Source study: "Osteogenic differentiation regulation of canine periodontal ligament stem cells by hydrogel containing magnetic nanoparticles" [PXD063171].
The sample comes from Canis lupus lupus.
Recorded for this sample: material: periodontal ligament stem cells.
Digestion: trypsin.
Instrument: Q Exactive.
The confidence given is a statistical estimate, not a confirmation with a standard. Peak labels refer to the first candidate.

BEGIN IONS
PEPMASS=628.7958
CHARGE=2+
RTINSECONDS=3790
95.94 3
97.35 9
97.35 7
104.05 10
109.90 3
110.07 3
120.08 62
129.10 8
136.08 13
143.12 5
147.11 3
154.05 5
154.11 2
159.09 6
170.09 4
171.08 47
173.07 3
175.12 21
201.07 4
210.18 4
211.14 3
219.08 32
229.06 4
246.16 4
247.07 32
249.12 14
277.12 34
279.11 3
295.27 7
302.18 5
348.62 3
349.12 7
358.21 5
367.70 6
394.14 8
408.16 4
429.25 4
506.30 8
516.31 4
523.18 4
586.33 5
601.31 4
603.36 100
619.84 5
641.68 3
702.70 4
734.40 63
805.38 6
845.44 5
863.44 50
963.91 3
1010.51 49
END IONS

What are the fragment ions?
y5 603.36, y6 734.40, Imm-F 120.08, y7 863.44, y8 1010.51, internal-FE 277.12, a2 219.08, b2 247.07, y1 175.12, internal-FE-CO 249.12, Imm-M 104.05, y4 506.30, b3 394.14, y6 2+ 367.70, y7-H2O 845.44, y5-NH3 586.33, y5 2+ 302.18, internal-PFL 358.21, internal-MFE 408.16, y2 246.16, b4 523.18, b2-H2O 229.06, internal-MF 279.11

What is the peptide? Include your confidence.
{"N(+0.98)MFEMPFLAR": "99%"}